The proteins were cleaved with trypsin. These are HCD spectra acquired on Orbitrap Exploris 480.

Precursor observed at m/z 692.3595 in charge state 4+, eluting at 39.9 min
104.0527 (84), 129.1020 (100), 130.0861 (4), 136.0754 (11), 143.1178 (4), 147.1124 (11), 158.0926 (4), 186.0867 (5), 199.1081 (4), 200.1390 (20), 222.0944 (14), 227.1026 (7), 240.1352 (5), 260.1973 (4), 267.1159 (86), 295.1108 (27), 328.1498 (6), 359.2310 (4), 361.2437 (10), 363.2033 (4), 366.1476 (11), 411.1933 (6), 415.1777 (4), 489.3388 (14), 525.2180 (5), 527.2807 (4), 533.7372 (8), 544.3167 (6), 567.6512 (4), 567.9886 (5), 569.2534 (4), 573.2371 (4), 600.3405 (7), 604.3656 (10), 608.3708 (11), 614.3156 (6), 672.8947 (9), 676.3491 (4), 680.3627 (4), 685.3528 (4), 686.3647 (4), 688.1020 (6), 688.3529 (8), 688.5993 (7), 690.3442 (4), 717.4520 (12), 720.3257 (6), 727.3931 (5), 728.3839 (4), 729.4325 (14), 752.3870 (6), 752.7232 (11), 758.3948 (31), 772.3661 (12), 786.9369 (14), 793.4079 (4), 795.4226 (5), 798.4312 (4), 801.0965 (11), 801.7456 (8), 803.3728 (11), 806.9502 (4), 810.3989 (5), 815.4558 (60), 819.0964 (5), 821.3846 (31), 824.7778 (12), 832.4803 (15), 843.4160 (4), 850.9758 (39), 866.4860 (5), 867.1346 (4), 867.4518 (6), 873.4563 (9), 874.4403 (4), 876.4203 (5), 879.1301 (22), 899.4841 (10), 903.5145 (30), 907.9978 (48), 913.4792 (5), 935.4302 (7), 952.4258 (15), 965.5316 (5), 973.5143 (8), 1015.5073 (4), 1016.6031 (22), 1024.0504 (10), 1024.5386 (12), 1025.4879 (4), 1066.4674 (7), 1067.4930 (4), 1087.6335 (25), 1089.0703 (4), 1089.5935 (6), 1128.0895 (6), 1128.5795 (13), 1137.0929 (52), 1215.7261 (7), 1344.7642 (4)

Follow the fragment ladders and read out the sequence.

For precursor m/z 692.3595 and charge 4+: neutral mass 2765.409 Da.

Take water plus a proton (19.018) as the start and read the y series from the C-terminus:
y1 147.1124: +128.0946 = K
y2 260.1973: +113.0849 = L/I
y3 361.2437: +101.0464 = T
y4 489.3388: +128.0951 = K
y5 604.3656: +115.0268 = D
y6 717.4520: +113.0864 = L/I
y7 832.4803: +115.0283 = D
y8 903.5145: +71.0342 = A
y9 1016.6031: +113.0886 = L/I
y10 1087.6335: +71.0304 = A
y11 1215.7261: +128.0926 = K
y12 1344.7642: +129.0381 = E
Beyond the last y ion, up to the whole peptide (MH+): 1421.65 = an unassigned stretch

Beginning at a proton (1.007), read the b ions from the N-terminus:
b2 295.1108: +294.1035 = a gap that fits F + M(+15.99), or M + Y (order open)
b3 366.1476: +71.0368 = A
b ion 720.3257: +354.1781 = an unassigned stretch
b ion 821.3846: +101.0589 = T
b ion 952.4258: +131.0412 = M
b ion 1066.4674: +114.0416 = N

From b 1066.4674, y 1344.7642 and the neutral mass: 356.19 = an unassigned stretch

From these steps alone: {294.1035}A{354.1781}TMN{356.19}EKALADLDKTLK. L is written for L/I.

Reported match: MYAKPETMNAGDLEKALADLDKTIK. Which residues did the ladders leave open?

The gap of 294.1035 is MY, calculated 294.104.
The gap of 354.1781 is KPE, calculated 354.190.
The gap of 356.19 is AGDL, calculated 356.170.
Calculated mass 2765.398 Da; observed 2765.409 Da.

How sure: confident
Labelled peaks:
| m/z | ion |
|---|---|
| 129.1020 | y1-H2O |
| 267.1159 | a2 |
| 104.0527 | imm. M |
| 815.4558 | y15++ |
| 1137.0929 | y21++ |
| 907.9978 | y17++ |
| 850.9758 | y16++ |
| 758.3948 | y21+++ |
| 821.3846 | b7 |
| 903.5145 | y8 |
| 295.1108 | b2 |
| 1087.6335 | y10 |
| 879.1301 | y24+++ |
| 1016.6031 | y9 |
| 200.1390 | AK internal |
| 952.4258 | b8 |
| 832.4803 | y7 |
| 786.9369 | y14++ |
| 489.3388 | y4 |
| 729.4325 | y13++ |
| 1128.5795 | y21-NH3++ |
| 824.7778 | y23+++ |
| 717.4520 | y6 |
| 801.0965 | y22+++ |
| 608.3708 | y11++ |
| 136.0754 | imm. Y |
| 147.1124 | y1 |
| 803.3728 | b7-H2O |
| 366.1476 | b3 |
| 1024.0504 | y19++ |
| 361.2437 | y3 |
| 604.3656 | y5 |
| 899.4841 | y17-NH3++ |
| 672.8947 | y12++ |
| 533.7372 | b9++ |
| 688.3529 | parent-NH3++++ M+1 |
| 973.5143 | y18++ |
| 227.1026 | PE internal |
| 688.5993 | parent-NH3++++ M+2 |
| 1215.7261 | y11 |
| 1066.4674 | b9 |
| 411.1933 | b7++ |
| 544.3167 | y10++ |
| 1128.0895 | y21-H2O++ |
| 328.1498 | PET internal |
| 688.1020 | parent-NH3++++ |
| 720.3257 | b6 |
| 525.2180 | b9-NH3++ |
| 567.9886 | y16+++ M+1 |
| 186.0867 | NA internal |
| 359.2310 | y6++ |
| 260.1973 | y2 |
| 806.9502 | y15-NH3++ |
| 569.2534 | b10++ |
| 158.0926 | NA-CO internal |
| 130.0861 | y1-NH3 |
| 1025.4879 | b19++ |
| 567.6512 | y16+++ |
| 199.1081 | PE-CO internal |
| 1344.7642 | y12 |
| 363.2033 | YAK internal |
| 573.2371 | PETMN internal |